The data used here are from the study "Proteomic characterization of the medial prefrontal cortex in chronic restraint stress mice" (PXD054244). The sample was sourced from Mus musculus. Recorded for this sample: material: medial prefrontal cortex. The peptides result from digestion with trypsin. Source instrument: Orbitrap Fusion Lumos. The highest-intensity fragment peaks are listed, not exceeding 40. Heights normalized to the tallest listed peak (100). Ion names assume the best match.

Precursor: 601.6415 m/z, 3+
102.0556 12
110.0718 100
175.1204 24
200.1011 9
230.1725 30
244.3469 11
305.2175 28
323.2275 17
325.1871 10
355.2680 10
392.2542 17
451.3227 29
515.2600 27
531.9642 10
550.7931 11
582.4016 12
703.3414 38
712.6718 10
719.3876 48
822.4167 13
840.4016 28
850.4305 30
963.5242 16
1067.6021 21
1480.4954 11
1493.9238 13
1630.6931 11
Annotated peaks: 175.12 -> y1 | 515.26 -> y5 | 703.34 -> y7 | 840.40 -> y8 | 392.25 -> b1 | 719.39 -> b4 | 850.43 -> b5 | 963.52 -> b6 | 550.79 -> b7(2+) | 102.06 -> imm. E | 110.07 -> imm. H | 305.22 -> cleaved tag
Assignment: [TMTpro]-SPTEMLHSTPAGDR
ID confidence: secure, 99%
PTMs: a TMTpro tag on the N-terminus
Elemental formula: C69[13C]7H124N20[15N]2O26S
Theoretical neutral mass: 1801.8953 Da
Precursor error: +4.1 ppm
Bond coverage: 7 of 13
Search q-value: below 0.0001
Protein's organism: Mus musculus
Observed mass: 1801.903 Da
Order not shown by the fragments: P2-E4, S8-T9, P10-D13